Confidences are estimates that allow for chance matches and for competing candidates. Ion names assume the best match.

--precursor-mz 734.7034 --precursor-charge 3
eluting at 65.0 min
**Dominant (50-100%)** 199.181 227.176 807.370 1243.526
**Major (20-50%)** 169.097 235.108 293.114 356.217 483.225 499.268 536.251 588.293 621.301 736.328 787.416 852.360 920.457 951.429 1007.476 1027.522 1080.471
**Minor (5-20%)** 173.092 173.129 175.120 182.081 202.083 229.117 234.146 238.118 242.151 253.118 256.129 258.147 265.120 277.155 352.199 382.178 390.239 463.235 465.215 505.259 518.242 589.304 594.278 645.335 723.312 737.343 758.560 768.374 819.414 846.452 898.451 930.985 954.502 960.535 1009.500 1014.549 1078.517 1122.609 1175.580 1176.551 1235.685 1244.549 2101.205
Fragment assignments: 621.301 (y(5)) | 736.328 (y(6) +D) | 807.370 (y(7) +A) | 920.457 (y(8) +L) | 1007.476 (y(9) +S) | 1078.517 (y(10) +A) | 1175.580 (y(11) +P) | 588.293 (y(11)^2) | 352.199 (b(3) +LTH) | 499.268 (b(4) +F) | 1027.522 (b(10)) | 258.147 (y(2)-17) | 1009.500 (b(10)-18) | 505.259 (b(10)-18^2) | 589.304 (b(12)-18^2) | 238.118 (internal-SPA-18) | 256.129 (internal-SPA)
Likeliest peptide: LTHFPTVSGSPASLADSMQQK
Reliability: 90%
Modified residues: none | Calculated monoisotopic mass: 2201.0787 Da | Bonds covered: 9 of 20 | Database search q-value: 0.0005 | Neutral mass: 2201.088 Da

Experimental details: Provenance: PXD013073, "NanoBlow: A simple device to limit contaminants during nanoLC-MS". organism=Mus musculus. Sample details: material: brain tryptic digest; dose: 100 ng peptide injected. Digestion of the proteins employed trypsin. Fragmentation: HCD; instrument: Q Exactive.